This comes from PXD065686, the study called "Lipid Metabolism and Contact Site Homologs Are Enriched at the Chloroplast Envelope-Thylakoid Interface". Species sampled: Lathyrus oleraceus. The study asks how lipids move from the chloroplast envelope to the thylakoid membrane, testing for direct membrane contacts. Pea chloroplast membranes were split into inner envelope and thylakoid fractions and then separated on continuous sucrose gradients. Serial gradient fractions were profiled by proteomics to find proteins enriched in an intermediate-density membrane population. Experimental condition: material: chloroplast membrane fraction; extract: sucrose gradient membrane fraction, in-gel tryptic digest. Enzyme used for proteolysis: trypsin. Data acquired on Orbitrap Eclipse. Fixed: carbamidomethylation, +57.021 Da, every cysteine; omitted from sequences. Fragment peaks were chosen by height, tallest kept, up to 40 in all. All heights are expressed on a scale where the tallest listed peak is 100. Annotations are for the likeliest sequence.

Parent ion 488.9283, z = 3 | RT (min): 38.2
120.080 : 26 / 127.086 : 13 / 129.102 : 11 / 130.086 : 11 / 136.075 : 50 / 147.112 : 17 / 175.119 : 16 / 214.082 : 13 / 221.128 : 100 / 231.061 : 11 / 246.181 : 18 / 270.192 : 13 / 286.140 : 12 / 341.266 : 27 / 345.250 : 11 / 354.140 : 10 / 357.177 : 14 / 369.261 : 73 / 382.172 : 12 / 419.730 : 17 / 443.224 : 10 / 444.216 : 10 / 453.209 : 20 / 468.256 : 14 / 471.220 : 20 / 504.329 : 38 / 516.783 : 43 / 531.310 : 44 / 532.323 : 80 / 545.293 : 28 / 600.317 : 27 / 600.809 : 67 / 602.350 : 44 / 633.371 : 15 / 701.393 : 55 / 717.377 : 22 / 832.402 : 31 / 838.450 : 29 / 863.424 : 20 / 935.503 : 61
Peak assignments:
mz,ion
147.112,y1
246.181,y2
345.250,y3
531.310,y5
602.350,y6
717.377,y7
832.402,y8
270.192,b2
369.261,b3
532.323,b4
633.371,b5
863.424,b7
129.102,y1-H2O
130.086,y1-NH3
127.086,b2-NH3^2
341.266,a3
504.329,a4
231.061,int N(deam)D
286.140,int GEV
357.177,int AGEV
136.075,immonium Y
ID: RLVYTN(deam)DAGEVVK - confident
Mods: deamidation on N6 | Chemical formula: C64H105N17O22 | Precursor error: +0.7 ppm | Observed mass: 1463.763 Da | Order not fixed by the main ion series: R1-L2, G9-E10